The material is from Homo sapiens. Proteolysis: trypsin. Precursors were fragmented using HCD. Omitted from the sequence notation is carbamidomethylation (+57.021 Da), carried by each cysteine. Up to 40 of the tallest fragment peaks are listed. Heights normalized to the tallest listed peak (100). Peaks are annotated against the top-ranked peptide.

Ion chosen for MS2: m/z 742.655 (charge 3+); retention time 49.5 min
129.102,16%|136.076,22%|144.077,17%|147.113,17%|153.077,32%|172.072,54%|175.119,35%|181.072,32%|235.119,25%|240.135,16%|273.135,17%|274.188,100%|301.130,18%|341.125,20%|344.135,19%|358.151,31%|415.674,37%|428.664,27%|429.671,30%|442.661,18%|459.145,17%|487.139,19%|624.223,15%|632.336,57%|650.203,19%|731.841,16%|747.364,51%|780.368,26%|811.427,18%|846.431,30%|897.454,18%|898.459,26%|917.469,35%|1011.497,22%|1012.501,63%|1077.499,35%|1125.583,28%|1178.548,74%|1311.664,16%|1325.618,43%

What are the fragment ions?
  175.119 y1 +R
  632.336 y5
  747.364 y6 +D
  846.431 y7 +V
  917.469 y8 +A
  1077.499 y9 +C
  1178.548 y10 +T
  1325.618 y11 +F
  731.841 y12^2+ +H
  780.368 y13^2+ +P
  181.072 b1 +[Carbamyl]-H
  344.135 b2 +Y
  153.077 a1
  235.119 int. PH
  136.076 immonium Y

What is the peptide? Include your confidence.
[Carbamyl]-HYCYPHFTCAVDTENIR [0.99]

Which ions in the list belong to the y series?
y1, y5, y6, y7, y8, y9, y10, y11, y12 and y13.